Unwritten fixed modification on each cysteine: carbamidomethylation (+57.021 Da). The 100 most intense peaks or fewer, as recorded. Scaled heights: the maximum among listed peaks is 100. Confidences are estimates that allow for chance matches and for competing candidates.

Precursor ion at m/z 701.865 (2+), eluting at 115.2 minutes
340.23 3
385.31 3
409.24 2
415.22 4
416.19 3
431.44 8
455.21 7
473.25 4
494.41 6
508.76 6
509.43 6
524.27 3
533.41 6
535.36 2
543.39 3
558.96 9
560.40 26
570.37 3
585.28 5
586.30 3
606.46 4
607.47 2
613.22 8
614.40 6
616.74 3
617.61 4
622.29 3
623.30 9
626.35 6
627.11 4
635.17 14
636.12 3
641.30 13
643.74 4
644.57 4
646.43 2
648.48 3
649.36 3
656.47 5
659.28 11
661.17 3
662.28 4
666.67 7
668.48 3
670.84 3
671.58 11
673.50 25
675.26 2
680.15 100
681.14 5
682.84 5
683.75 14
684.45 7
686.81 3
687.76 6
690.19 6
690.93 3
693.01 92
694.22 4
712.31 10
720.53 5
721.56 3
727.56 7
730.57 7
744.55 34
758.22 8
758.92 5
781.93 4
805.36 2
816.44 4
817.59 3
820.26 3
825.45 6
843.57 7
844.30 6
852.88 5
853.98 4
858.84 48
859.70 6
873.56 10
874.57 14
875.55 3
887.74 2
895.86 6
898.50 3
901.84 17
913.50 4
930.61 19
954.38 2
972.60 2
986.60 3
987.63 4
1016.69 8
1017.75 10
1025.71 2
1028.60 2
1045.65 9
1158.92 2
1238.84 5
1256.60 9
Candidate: EDLDWAIEK(carb)IK (high)
Modifications: carbamylation on K9
Chemical formula: C63H99N15O21
Monoisotopic mass: 1401.7140 Da
Intensity explained: 34%
Cleavages seen: 7 of 10
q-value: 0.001
From protein: Ornithine aminotransferase (rocD, P38021)
Observed mass: 1401.715 Da
Ions assigned:
* 340.23 = b3-18
* 431.44 = y3
* 455.21 = b4-18
* 473.25 = b4
* 543.39 = y4-17
* 560.40 = y4
* 641.30 = b5-18
* 656.47 = y5-17
* 659.28 = b5
* 673.50 = y5
* 693.01 = parent-18^2+
* 712.31 = b6-18
* 744.55 = y6
* 825.45 = b7-18
* 930.61 = y7
* 1028.60 = y8-17
* 1045.65 = y8
* 1256.60 = b10

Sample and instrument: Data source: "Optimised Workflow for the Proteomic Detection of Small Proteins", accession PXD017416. Organism of origin: Bacillus subtilis subsp. subtilis str. 168. Recorded for this sample: strain: 168 trp+; material: cells; extract: Lys-C digest; method: LTQ Orbitrap Elite, CID. Fragmentation type: CID. The fragment scans are low resolution (about ±0.5 m/z).